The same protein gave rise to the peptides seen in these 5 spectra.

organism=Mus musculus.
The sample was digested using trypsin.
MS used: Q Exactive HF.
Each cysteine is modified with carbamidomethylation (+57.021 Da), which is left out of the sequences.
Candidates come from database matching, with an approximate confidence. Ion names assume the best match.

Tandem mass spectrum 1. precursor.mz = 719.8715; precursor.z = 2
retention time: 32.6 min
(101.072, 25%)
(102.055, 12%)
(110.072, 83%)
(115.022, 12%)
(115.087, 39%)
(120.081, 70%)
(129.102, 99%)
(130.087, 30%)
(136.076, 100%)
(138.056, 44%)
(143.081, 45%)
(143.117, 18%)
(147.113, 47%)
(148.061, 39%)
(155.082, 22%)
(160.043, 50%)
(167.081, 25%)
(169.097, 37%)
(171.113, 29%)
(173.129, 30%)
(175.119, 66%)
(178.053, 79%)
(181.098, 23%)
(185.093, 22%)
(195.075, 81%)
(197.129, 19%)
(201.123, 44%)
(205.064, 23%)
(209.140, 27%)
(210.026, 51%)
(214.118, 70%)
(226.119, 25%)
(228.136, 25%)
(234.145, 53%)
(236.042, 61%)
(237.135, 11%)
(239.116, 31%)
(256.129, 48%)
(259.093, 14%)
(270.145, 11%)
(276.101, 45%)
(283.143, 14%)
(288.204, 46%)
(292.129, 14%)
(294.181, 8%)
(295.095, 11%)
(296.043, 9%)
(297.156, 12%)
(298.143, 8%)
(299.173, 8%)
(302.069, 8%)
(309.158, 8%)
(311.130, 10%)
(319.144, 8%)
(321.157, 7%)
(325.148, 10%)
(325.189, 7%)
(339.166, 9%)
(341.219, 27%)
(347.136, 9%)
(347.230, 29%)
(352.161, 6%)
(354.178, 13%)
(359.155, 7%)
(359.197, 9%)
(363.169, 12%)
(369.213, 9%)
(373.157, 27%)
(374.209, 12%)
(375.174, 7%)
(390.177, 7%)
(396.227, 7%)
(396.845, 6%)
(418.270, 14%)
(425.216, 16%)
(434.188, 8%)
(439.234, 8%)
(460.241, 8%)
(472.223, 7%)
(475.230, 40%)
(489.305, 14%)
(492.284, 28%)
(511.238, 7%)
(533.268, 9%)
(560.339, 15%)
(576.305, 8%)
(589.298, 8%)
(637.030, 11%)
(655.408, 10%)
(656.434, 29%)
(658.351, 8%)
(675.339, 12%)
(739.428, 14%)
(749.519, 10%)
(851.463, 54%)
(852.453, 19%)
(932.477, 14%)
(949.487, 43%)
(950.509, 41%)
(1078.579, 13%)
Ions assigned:
147.113 → y1 +K
234.145 → y2 +S
347.230 → y3 +L
418.270 → y4 +A
489.305 → y5 +A
560.339 → y6 +A
851.463 → y8 +YQ
1078.579 → y11 +GAV
143.081 → b2 +AA
214.118 → b3 +A
129.102 → y1-H2O
130.087 → y1-NH3
675.339 → y14-H2O(2+)
297.156 → b4-CH4SO
354.178 → b5-CH4SO
425.216 → b6-CH4SO
115.087 → a2
228.136 → internal GAV
276.101 → internal AM(ox)G
347.136 → internal AAM(ox)G
363.169 → internal YQA
101.072 → immonium Q
136.076 → immonium Y
Best match: AAAM(ox)GAVYQAAALSK - firm, 99%

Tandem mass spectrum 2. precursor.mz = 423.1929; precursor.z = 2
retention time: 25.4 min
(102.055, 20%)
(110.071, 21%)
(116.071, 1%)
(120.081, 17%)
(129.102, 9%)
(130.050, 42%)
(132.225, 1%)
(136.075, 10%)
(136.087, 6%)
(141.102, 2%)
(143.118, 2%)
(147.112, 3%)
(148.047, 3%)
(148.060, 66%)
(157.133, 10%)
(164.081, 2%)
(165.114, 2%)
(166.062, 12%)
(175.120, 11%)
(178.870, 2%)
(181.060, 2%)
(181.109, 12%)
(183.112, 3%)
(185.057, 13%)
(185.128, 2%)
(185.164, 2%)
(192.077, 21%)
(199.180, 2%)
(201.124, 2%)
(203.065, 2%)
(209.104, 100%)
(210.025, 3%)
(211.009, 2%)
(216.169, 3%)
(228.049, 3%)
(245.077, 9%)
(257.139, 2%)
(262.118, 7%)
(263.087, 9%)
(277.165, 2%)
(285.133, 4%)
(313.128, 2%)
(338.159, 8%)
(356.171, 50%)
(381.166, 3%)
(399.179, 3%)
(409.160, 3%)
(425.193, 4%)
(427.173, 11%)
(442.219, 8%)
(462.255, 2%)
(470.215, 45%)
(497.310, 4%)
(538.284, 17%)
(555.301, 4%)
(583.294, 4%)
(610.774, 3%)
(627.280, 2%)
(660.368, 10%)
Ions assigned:
148.060 → y1 +E
263.087 → y2 +D
209.104 → b2 +AH
356.171 → b3 +F
470.215 → b4 +N
583.294 → b5 +L
130.050 → y1-H2O
245.077 → y2-H2O
338.159 → b3-H2O
181.109 → a2
442.219 → a4
555.301 → a5
257.139 → internal HF-CO
262.118 → internal FN
285.133 → internal HF
399.179 → internal HFN
102.055 → immonium E
110.071 → immonium H
120.081 → immonium F
Best match: AHFNLDE - good, 95%

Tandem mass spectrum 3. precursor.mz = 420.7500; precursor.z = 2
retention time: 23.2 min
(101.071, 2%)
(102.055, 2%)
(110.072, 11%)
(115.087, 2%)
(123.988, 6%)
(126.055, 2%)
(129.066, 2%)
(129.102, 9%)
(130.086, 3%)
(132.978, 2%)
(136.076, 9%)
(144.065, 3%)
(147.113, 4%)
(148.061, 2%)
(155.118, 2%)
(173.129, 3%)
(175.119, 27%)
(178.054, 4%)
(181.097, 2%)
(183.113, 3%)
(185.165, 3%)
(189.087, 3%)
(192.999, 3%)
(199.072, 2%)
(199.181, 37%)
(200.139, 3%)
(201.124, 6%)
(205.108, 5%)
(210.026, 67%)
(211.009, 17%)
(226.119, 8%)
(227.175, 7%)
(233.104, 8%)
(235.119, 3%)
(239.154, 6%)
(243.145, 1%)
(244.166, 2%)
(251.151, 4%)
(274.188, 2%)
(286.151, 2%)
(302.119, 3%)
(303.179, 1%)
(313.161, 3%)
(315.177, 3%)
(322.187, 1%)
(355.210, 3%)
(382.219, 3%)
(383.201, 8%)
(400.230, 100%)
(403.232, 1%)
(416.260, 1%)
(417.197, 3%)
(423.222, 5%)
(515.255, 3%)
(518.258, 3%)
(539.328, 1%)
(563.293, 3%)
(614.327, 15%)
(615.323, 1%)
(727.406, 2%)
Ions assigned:
175.119 → y1 +R
303.179 → y2 +Q
400.230 → y3 +P
515.255 → y4 +D
614.327 → y5 +V
727.406 → y6 +I
227.175 → b2 +LI
286.151 → y2-NH3
382.219 → y3-H2O
383.201 → y3-NH3
199.181 → a2
226.119 → internal PQ
101.071 → immonium Q
Best match: LIVDPQR - firm, 99%

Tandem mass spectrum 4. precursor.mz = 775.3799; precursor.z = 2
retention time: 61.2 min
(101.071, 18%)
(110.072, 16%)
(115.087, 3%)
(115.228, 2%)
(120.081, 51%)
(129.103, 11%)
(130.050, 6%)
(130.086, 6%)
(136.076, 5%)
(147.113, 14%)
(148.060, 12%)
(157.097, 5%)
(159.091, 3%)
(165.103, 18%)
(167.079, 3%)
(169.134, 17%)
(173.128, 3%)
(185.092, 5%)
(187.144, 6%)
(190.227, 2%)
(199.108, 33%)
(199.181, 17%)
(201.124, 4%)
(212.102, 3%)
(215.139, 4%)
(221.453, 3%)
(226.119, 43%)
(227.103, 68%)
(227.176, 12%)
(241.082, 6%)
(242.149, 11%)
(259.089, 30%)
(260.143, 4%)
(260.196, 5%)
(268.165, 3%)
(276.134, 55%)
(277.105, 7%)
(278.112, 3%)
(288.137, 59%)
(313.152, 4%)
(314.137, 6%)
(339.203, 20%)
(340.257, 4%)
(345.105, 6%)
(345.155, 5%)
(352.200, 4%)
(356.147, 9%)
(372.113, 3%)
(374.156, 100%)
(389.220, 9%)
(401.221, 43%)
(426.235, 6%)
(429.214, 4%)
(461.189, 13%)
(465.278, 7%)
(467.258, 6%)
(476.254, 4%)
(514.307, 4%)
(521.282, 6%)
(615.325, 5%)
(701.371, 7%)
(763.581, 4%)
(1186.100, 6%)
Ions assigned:
148.060 → y1 +E
277.105 → y2 +E
374.156 → y3 +P
461.189 → y4 +S
276.134 → b2 +FQ
389.220 → b3 +I
476.254 → b4 +S
701.371 → b6 +PQ
130.050 → y1-H2O
259.089 → y2-H2O
356.147 → y3-H2O
313.152 → internal SPQ
314.137 → internal SPE
339.203 → internal PQL
426.235 → internal QISP
101.071 → immonium Q
120.081 → immonium F
Best match: FQISPQLQFSPEE - firm, 99%

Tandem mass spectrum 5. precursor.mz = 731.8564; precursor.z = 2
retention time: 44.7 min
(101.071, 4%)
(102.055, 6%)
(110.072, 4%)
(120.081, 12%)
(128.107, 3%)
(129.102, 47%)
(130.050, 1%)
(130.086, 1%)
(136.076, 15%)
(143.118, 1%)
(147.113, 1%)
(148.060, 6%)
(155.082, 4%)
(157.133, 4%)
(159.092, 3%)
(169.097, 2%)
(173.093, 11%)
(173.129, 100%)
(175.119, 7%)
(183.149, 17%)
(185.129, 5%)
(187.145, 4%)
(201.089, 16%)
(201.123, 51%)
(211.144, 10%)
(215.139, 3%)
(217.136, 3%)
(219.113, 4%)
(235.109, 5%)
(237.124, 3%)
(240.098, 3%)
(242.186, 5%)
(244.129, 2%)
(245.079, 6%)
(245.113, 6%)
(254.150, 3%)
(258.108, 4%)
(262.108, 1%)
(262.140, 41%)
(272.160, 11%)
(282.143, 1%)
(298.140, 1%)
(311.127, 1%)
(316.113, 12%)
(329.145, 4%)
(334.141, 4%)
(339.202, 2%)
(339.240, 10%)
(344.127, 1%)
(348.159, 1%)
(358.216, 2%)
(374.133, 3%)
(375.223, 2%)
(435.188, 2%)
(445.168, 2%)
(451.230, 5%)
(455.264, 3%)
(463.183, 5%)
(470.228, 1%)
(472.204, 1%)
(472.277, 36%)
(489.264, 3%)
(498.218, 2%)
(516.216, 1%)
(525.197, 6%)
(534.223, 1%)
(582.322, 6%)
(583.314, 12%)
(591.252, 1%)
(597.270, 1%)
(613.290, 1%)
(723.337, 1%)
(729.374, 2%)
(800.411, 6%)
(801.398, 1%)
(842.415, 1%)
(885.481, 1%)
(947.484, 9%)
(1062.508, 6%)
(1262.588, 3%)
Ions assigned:
262.140 → y2 +KD
375.223 → y3 +I
472.277 → y4 +P
729.374 → y6 +EQ
800.411 → y7 +A
947.484 → y8 +F
1062.508 → y9 +D
1262.588 → y11 +AE
201.123 → b2 +SL
272.160 → b3 +A
244.129 → y2-H2O
245.113 → y2-NH3
582.322 → y5-H2O
583.314 → y5-NH3
254.150 → b3-H2O
498.218 → b5-H2O
173.129 → a2
723.337 → p-NH3(2+)
157.133 → internal LA-CO
173.093 → internal AE-CO
183.149 → internal PI-CO
185.129 → internal LA
201.089 → internal AE
211.144 → internal PI
219.113 → internal FA
240.098 → internal EQ-H2O
242.186 → internal IK
245.079 → internal ED
258.108 → internal EQ
316.113 → internal AED
329.145 → internal AEQ
334.141 → internal DFA
339.202 → internal QPI
339.240 → internal PIK
463.183 → internal AEDF
101.071 → immonium Q
102.055 → immonium E
120.081 → immonium F
Best match: SLAEDFAEQPIKD - firm, 99%

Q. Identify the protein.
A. Hypoxia up-regulated protein 1 (Hyou1, Q9JKR6).

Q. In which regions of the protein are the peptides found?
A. LIVDPQR (125-131), FQISPQLQFSPEE (136-148), SLAEDFAEQPIKD (159-171), AAAMGAVYQAAALSK (414-428), AHFNLDE (541-547).

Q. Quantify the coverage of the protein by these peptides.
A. The peptides cover 55 of the 999 residues, i.e. 6%.